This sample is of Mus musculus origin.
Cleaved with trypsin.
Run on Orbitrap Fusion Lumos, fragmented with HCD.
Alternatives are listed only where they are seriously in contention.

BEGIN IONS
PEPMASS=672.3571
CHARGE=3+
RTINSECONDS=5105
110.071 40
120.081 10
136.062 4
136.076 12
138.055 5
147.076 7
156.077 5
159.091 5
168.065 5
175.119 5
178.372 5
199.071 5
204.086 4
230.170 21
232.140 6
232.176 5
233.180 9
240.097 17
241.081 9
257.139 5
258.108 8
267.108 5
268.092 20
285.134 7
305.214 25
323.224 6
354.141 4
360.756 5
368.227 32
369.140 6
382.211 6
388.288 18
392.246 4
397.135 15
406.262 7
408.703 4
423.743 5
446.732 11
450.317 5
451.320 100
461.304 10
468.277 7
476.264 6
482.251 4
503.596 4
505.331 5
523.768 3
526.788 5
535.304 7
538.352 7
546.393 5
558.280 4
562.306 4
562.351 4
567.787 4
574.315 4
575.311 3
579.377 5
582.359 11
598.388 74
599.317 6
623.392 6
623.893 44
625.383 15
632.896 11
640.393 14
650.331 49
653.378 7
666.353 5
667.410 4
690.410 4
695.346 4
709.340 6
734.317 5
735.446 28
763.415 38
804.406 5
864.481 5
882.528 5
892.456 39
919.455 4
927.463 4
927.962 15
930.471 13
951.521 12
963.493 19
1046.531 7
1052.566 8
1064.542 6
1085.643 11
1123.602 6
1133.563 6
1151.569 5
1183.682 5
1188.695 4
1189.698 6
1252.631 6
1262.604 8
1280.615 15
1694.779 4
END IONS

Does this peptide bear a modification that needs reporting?
Yes. The peptide carries the following: a TMTpro tag on the N-terminus and a TMTpro tag on K12.

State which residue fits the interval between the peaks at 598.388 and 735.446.
The spacing comes out at 137.058. That corresponds to histidine (H), residue mass 137.059.

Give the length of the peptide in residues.
12 residues.

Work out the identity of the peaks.
451.320: y1 +K[TMTpro]
598.388: y2 +F
735.446: y3 +H
368.227: y3²⁺
864.481: y4 +E
951.521: y5 +S
476.264: y5²⁺
1052.566: y6 +T
526.788: y6²⁺
1123.602: y7 +A
562.306: y7²⁺
406.262: b1 +[TMTpro]-T
535.304: b2 +E
650.331: b3 +D
763.415: b4 +L
892.456: b5 +E
963.493: b6 +A
1064.542: b7 +T
1151.569: b8 +S
1280.615: b9 +E
709.340: b10²⁺ +H
423.743: y4-H2O²⁺
1046.531: b7-H2O
1133.563: b8-H2O
1262.604: b9-H2O
666.353: prec-H2O³⁺
257.139: int(HF-CO)
267.108: int(EH)
285.134: int(HF)
354.141: int(SEH)
110.071: immonium H
120.081: immonium F
305.214: tag ion

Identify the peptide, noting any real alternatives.
1) [TMTpro]-TEDLEATSEHFK[TMTpro] [99%]

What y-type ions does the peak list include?
y1, y2, y3, y4, y5, y6 and y7.